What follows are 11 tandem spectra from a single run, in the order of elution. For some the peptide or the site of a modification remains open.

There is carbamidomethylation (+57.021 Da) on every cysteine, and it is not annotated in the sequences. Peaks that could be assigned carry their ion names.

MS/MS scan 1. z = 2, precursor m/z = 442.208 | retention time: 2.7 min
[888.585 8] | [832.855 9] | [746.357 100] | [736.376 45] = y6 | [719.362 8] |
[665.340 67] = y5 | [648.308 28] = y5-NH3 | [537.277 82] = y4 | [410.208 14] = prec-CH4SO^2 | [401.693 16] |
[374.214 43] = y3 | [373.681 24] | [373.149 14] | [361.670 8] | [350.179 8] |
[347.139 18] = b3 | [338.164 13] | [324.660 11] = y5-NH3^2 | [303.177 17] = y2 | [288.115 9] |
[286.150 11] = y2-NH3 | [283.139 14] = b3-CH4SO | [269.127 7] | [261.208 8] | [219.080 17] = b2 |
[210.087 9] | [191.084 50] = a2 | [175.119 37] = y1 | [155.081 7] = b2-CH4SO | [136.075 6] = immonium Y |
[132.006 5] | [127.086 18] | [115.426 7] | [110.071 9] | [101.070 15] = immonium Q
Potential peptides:
- M(ox)AQYAQR, probability 99%
Molecular formula: C36H58N12O12S
Share of listed intensity explained: 63%
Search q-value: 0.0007

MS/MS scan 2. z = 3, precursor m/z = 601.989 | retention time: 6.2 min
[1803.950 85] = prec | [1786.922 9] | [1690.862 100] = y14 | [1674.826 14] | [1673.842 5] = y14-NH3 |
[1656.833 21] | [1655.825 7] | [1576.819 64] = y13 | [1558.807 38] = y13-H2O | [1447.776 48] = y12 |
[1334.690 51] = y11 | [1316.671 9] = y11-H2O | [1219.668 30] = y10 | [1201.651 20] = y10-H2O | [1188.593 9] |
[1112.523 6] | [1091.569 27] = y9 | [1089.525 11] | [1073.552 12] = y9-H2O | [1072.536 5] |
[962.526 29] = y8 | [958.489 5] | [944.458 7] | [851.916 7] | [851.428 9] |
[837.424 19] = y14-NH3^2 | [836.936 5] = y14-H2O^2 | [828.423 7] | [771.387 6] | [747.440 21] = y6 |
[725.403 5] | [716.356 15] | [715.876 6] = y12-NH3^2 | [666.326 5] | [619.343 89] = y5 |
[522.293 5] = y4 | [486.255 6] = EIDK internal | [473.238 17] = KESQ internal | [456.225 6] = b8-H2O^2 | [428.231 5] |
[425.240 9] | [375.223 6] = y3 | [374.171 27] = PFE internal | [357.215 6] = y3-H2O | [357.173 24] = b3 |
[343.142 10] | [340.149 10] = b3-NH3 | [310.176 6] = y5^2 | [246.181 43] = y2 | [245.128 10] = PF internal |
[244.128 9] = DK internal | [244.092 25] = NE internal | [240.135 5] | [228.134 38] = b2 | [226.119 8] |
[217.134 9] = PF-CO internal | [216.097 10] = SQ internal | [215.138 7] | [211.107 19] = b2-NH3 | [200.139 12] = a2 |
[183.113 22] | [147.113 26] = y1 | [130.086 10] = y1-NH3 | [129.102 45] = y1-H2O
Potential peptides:
- LNEIDKESQKPFEVK, probability 99%
Molecular formula: C80H130N20O27
Share of listed intensity explained: 83%
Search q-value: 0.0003

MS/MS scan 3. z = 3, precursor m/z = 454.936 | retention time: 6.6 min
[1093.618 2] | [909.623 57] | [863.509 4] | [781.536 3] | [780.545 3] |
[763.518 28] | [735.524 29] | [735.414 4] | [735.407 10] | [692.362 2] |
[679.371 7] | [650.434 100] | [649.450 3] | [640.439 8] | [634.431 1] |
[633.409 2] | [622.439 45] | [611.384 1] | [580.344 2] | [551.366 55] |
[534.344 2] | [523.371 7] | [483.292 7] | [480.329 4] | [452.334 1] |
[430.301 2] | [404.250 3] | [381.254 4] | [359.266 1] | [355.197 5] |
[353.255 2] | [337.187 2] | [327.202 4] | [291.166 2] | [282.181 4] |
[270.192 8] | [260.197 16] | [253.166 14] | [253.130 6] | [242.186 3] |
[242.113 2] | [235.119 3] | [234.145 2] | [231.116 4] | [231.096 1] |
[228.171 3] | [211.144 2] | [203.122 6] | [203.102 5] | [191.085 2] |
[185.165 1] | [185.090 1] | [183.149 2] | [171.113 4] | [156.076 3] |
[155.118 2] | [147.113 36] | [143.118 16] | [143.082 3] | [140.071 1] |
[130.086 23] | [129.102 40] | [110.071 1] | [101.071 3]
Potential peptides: not identified

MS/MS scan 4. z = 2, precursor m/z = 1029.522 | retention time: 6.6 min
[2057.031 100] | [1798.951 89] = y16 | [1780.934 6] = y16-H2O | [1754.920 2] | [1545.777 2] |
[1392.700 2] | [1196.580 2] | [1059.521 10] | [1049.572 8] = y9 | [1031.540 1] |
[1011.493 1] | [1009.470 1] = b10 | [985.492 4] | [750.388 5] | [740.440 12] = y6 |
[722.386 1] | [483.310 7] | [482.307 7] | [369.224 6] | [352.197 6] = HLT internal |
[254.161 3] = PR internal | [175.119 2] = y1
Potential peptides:
- SGDPRPQAAEPPDHLTITR, probability 90%
Molecular formula: C87H140N28O30
Share of listed intensity explained: 46%
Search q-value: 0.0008

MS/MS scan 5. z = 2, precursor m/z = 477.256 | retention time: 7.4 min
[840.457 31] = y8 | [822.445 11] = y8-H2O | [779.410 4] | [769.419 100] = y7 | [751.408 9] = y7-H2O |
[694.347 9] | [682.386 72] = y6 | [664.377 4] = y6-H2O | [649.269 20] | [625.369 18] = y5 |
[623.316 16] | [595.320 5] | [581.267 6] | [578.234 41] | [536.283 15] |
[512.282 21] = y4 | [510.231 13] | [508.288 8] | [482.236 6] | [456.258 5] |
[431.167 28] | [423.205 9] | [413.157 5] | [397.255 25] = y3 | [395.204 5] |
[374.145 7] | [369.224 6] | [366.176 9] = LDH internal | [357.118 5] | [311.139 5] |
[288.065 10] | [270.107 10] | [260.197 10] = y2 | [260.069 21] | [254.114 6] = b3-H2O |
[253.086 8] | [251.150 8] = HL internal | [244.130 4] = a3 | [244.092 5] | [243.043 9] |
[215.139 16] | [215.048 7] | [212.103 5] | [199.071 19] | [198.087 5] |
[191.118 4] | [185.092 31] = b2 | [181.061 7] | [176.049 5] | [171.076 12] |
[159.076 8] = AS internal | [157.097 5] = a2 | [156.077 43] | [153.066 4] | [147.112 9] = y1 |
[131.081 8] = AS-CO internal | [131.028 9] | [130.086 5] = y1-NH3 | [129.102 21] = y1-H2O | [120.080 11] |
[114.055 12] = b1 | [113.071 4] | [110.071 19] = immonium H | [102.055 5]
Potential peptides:
- (ac)-AASGLDHLK, probability 99%
Molecular formula: C41H68N12O14
Share of listed intensity explained: 50%
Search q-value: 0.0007

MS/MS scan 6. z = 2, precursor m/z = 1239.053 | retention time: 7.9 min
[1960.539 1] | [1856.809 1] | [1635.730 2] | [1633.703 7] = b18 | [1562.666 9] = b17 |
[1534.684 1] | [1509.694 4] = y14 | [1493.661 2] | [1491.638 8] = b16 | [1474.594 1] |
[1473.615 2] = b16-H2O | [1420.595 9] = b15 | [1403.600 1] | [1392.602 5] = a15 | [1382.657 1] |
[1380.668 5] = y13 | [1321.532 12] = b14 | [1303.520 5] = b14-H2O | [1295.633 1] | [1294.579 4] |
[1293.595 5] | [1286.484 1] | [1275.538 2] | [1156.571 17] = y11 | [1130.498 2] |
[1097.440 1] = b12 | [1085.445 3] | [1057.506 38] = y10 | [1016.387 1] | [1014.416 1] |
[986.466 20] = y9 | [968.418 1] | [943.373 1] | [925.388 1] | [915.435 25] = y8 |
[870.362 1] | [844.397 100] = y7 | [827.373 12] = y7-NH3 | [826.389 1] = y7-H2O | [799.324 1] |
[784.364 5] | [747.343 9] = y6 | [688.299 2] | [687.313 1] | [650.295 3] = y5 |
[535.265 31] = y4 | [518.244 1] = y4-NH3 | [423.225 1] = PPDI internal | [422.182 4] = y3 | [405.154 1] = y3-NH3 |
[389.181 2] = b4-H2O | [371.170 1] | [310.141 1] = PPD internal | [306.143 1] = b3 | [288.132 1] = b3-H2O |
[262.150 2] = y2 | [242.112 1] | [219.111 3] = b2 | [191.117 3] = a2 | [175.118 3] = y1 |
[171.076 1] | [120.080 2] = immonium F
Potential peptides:
- AFSTAGSSGSDESHVAAAPPDICSR, probability 99%
Molecular formula: C101H157N31O40S
Share of listed intensity explained: 88%
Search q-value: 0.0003

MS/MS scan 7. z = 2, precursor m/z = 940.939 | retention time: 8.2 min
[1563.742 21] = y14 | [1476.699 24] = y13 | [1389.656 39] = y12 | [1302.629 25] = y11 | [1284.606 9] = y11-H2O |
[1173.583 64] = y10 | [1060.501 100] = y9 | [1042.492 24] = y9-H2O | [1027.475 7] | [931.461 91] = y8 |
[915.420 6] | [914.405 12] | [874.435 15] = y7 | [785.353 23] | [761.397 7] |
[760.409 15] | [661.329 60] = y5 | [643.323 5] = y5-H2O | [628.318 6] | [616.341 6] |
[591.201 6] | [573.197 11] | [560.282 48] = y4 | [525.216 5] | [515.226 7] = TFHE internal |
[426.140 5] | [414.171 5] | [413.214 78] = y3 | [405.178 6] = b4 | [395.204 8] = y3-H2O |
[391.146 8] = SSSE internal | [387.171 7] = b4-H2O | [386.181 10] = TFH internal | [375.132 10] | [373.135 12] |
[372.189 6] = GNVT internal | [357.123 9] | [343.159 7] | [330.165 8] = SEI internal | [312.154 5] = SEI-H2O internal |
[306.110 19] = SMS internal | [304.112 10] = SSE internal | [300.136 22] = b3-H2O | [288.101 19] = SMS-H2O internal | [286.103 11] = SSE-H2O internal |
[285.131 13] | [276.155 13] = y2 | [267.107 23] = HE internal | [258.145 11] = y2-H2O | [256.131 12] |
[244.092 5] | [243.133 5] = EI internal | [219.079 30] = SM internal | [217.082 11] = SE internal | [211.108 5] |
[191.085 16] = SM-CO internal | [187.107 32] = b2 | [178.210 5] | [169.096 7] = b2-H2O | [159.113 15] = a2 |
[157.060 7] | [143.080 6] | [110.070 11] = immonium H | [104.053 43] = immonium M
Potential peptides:
- VSMSSSEIEGNVTFHEK, probability 99%
Molecular formula: C79H125N21O30S
Share of listed intensity explained: 82%
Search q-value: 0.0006

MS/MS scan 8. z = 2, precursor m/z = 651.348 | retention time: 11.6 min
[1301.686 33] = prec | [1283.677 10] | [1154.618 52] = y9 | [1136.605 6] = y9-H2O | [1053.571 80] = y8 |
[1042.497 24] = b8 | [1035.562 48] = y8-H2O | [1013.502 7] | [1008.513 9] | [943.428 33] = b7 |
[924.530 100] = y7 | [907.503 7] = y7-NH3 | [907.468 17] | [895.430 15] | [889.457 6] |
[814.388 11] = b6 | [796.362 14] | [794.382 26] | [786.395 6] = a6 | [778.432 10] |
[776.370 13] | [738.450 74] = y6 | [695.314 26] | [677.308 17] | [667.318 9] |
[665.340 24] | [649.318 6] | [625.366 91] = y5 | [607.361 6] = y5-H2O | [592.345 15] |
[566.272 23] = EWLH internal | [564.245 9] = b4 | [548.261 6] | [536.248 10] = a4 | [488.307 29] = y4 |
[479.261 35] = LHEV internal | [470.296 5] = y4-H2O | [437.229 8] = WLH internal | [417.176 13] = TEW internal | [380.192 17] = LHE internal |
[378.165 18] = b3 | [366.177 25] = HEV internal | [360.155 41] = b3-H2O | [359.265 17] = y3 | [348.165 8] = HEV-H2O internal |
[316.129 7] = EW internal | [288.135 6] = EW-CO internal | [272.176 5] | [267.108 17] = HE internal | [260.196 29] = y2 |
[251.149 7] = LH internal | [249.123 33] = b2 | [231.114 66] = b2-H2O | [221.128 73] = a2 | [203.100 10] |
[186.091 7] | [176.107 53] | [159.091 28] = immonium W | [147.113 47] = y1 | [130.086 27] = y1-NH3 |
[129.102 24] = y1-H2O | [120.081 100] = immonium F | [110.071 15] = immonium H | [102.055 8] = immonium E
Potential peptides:
- FTEWLHEVLK, probability 99%
Molecular formula: C63H92N14O16
Share of listed intensity explained: 81%
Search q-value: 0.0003

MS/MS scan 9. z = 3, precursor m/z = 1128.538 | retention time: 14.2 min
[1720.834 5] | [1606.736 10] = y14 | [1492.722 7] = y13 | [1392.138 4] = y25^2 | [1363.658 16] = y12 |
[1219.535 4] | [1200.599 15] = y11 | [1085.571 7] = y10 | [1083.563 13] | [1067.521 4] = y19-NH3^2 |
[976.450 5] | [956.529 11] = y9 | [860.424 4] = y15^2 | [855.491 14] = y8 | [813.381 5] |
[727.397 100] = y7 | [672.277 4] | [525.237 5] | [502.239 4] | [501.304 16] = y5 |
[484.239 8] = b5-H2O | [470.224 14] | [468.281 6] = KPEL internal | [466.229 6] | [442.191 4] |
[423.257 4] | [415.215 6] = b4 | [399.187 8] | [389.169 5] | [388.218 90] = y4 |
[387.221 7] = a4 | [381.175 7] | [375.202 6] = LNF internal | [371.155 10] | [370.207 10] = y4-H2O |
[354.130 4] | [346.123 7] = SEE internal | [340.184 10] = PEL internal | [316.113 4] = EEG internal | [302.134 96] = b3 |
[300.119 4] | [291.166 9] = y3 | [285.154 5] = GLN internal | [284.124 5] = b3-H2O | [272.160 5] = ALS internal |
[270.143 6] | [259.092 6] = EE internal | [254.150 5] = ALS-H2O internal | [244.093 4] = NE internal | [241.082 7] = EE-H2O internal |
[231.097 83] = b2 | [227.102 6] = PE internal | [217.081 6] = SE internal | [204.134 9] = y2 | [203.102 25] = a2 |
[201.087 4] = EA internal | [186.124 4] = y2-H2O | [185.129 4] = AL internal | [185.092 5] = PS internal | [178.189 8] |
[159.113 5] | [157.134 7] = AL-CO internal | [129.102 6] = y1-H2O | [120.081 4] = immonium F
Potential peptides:
- TEALSVSASEEEGLNFLNEYDETKPELPSGK, probability 99%
Molecular formula: C146H227N35O57
Share of listed intensity explained: 84%
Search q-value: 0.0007

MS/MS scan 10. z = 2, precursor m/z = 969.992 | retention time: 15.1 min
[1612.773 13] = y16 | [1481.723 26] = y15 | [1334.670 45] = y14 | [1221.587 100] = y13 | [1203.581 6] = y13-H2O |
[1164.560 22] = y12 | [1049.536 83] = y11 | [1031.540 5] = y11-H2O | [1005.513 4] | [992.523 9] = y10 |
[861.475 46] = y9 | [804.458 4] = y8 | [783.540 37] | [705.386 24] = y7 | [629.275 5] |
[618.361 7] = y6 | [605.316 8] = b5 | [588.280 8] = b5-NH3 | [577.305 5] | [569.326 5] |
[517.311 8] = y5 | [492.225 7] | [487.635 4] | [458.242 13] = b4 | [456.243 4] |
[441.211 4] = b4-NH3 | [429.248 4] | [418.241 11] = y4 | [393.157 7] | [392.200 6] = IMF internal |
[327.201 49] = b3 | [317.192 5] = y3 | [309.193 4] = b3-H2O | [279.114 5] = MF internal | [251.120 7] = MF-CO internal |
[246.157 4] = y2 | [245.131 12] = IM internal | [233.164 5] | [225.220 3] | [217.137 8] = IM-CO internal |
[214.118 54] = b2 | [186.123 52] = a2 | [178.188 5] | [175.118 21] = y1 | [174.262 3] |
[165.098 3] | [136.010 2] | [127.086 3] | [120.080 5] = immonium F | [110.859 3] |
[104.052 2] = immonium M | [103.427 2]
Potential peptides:
- NVIMFLGDGMGVSTVTAAR, probability 99%
Molecular formula: C83H139N23O26S2
Share of listed intensity explained: 86%
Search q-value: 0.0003

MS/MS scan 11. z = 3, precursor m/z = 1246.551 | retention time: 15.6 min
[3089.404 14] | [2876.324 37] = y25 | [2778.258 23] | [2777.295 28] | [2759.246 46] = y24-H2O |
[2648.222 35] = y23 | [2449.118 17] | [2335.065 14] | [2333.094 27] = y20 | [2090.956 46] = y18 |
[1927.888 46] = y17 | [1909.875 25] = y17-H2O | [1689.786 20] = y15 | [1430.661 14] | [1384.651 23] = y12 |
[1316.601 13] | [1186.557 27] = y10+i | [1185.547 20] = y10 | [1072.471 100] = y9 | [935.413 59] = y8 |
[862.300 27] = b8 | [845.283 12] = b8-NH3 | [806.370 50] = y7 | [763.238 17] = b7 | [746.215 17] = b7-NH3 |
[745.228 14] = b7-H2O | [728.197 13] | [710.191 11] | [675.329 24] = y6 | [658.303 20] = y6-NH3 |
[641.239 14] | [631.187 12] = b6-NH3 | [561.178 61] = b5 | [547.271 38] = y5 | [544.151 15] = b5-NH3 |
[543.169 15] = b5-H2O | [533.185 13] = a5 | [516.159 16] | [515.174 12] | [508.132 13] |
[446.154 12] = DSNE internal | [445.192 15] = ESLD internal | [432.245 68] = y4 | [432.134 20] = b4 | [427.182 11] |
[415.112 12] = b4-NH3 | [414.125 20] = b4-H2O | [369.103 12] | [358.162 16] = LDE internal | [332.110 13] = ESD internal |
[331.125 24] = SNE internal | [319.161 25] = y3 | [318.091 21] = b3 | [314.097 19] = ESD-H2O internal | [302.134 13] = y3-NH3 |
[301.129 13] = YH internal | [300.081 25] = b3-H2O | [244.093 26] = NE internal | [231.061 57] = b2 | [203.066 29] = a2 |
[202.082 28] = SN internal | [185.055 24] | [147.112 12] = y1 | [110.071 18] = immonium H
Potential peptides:
- DDSNESDVVESLDEIYHTGTFAQIHEMQDLGDK, probability 99%
Molecular formula: C157H237N41O63S
Share of listed intensity explained: 84%
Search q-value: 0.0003

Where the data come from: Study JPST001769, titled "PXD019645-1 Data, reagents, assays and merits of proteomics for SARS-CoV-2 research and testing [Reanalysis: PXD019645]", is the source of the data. Cleaved with trypsin. Acquisition instrument: Orbitrap Fusion Lumos.